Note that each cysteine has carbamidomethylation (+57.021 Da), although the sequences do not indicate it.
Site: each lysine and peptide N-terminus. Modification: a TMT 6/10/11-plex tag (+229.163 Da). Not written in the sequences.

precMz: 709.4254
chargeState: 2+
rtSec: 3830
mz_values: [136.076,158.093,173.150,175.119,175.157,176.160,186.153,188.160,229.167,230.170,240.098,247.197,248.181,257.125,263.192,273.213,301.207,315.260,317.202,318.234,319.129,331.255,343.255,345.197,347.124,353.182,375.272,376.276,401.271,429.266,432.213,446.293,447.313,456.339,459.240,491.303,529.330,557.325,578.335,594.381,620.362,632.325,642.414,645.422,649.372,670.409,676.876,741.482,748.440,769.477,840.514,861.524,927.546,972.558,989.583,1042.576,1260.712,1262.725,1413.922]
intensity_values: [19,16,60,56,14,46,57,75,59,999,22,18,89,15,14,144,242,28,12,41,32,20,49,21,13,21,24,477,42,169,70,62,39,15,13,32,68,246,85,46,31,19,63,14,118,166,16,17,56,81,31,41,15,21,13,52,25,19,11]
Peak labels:
- 376.276: y1
- 491.303: y2
- 578.335: y3
- 649.372: y4
- 748.440: y5
- 861.524: y6
- 989.583: y7
- 301.207: b1
- 429.266: b2
- 557.325: b3
- 670.409: b4
- 769.477: b5
- 840.514: b6
- 927.546: b7
- 1042.576: b8
- 972.558: y7-NH3
- 273.213: a1
- 401.271: a2
- 529.330: a3
- 642.414: a4
- 741.482: a5
- 257.125: internal QQ
- 230.170: intact tag
Best candidate: AQQLVASDK (secure, 99%)
Mods: only the fixed ones
Chemical formula: C56[13C]8H110N14[15N]2O19
Calculated mass: 1416.8342 Da
Share of listed intensity explained: 73%
Backbone bonds with an ion: 8 of 8
Taxon: Emiliania huxleyi
Residues whose order the peaks leave open: none

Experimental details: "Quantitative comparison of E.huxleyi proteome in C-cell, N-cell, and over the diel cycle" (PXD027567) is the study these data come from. Organism of origin: Emiliania huxleyi. Proteolysis was carried out with trypsin. Instrument and fragmentation method: Q Exactive HF, HCD.